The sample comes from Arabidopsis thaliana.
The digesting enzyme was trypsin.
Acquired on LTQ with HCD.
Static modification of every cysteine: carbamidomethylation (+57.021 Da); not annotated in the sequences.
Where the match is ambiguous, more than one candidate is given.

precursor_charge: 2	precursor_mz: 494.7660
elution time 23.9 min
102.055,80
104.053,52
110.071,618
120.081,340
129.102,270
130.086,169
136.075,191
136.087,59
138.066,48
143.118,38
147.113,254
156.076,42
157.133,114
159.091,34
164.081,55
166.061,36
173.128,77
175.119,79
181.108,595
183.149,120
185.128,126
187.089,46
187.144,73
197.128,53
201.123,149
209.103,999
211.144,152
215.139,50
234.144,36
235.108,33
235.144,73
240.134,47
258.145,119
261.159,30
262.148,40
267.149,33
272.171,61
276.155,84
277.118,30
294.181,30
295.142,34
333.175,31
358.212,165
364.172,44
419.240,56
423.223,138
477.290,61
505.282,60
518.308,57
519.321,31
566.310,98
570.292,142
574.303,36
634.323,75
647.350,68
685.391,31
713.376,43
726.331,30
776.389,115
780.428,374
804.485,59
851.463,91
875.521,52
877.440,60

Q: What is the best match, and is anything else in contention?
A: HAPIFFEK [99%]

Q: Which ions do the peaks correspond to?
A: 147.113 = y1, 276.155 = y2, 423.223 = y3, 570.292 = y4, 780.428 = y6, 851.463 = y7, 209.103 = b2, 419.240 = b4, 566.310 = b5, 713.376 = b6, 129.102 = y1-H2O, 130.086 = y1-NH3, 258.145 = y2-H2O, 181.108 = a2, 183.149 = int PI-CO, 211.144 = int PI, 261.159 = int IF, 267.149 = int FF-CO, 277.118 = int FE, 295.142 = int FF, 358.212 = int PIF, 505.282 = int PIFF, 634.323 = int PIFFE, 102.055 = imm. E, 110.071 = imm. H, 120.081 = imm. F

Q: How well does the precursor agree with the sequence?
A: Compared with the calculated m/z (494.7662), the error amounts to -0.4 ppm.

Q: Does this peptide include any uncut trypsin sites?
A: None.